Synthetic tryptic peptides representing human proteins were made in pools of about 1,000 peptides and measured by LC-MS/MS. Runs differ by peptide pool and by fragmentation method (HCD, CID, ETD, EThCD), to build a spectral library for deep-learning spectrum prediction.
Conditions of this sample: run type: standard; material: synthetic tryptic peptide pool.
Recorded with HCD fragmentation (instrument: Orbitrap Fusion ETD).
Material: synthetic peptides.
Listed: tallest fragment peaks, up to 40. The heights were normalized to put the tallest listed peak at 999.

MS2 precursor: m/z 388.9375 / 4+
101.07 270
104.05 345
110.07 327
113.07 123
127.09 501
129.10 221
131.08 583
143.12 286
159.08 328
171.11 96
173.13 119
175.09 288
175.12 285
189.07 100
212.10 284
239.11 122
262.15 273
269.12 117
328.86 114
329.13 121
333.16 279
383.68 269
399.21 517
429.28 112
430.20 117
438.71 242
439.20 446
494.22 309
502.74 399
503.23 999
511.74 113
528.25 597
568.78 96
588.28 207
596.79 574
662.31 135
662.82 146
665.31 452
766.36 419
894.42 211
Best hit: ASAMGLQQTHEHSR
Reliability: 0.99
Close rivals: none
Modified residues: none
Molecular formula: C62H101N23O22S
Calculated monoisotopic mass: 1551.7212 Da
Precursor mass error: -0.2 ppm
Bonds covered: 11 of 13
Precursor neutral mass: 1551.721 Da
Order not shown by the fragments: A1-S2, G5-L6
Peak annotations:
175.12	y(1)
262.15	y(2)
399.21	y(3)
528.25	y(4)
665.31	y(5)
333.16	y(5)^2
766.36	y(6)
383.68	y(6)^2
894.42	y(7)
511.74	y(8)^2
596.79	y(10)^2
662.31	y(11)^2
159.08	b(2)
438.71	y(7)-H2O^2
439.20	y(7)-NH3^2
502.74	y(8)-H2O^2
503.23	y(8)-NH3^2
588.28	y(10)-NH3^2
212.10	b(3)-H2O
131.08	a(2)
143.12	int(GL-CO)
171.11	int(GL)
189.07	int(MG)
239.11	int(TH)
101.07	imm(Q)
104.05	imm(M)
110.07	imm(H)
662.82	y(11)^2 13C